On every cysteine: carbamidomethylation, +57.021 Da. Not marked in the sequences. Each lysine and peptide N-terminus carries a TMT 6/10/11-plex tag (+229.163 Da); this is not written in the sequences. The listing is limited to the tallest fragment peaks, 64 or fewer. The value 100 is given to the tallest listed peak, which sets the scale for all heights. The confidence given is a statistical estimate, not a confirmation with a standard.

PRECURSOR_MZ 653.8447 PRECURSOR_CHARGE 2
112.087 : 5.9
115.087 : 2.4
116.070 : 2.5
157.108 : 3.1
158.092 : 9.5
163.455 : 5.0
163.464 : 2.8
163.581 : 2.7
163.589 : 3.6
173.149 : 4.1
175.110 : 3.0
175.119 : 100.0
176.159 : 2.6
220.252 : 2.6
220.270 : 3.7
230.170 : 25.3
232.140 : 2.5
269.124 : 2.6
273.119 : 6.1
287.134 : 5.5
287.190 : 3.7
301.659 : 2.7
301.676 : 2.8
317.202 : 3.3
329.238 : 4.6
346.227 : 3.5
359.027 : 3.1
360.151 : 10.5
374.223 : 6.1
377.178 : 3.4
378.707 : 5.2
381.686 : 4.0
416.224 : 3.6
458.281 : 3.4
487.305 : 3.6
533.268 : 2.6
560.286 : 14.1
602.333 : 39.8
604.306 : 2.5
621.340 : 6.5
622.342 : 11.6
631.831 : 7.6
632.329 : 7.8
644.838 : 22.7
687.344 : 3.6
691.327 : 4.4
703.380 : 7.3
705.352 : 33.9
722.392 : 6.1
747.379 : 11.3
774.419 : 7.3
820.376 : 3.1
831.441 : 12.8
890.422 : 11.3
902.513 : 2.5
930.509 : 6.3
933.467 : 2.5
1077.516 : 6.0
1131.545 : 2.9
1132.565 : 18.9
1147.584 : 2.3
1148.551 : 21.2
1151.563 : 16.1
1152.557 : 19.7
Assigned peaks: 175.119 [y1 +R] | 377.178 [y3 +SD] | 533.268 [y5 +GV] | 604.306 [y6 +A] | 705.352 [y7 +T] | 820.376 [y8 +D] | 933.467 [y9 +L] | 287.190 [b1 +G] | 374.223 [b2 +S] | 487.305 [b3 +L] | 602.333 [b4 +D] | 703.380 [b5 +T] | 774.419 [b6 +A] | 831.441 [b7 +G] | 930.509 [b8 +V] | 1132.565 [b10 +SD] | 157.108 [y1-H2O] | 158.092 [y1-NH3] | 273.119 [y2-NH3] | 360.151 [y3-NH3] | 687.344 [y7-H2O] | 346.227 [a2] | 902.513 [a8] | 644.838 [prec-H2O++] | 112.087 [imm(R-NH3)] | 230.170 [whole tag]
Peptide call: GSLDTAGVSDR
P(correct): 99%
Other possibilities: -
Mods: only the fixed ones
Formula: C50[13C]4H92N15[15N]O21
Monoisotopic mass: 1305.6727 Da
Mass error: +1.6 ppm
Explained intensity: 60%
Backbone bonds with an ion: 9 of 10
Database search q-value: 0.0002
Protein match: Small ribosomal subunit protein uS12 (rpsL, A0A6P1ZIK1)
Organism: Oceanidesulfovibrio marinus
Measured neutral mass: 1305.675 Da
Residues the ladder does not order: S9-D10

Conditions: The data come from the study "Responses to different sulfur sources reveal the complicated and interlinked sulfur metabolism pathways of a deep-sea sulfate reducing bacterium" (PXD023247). The sample was obtained from Oceanidesulfovibrio marinus. The sample: run type: fraction series; strain: CS1; material: cells. Cleavage enzyme: trypsin. Fragmentation by HCD; spectra measured on Q Exactive Plus.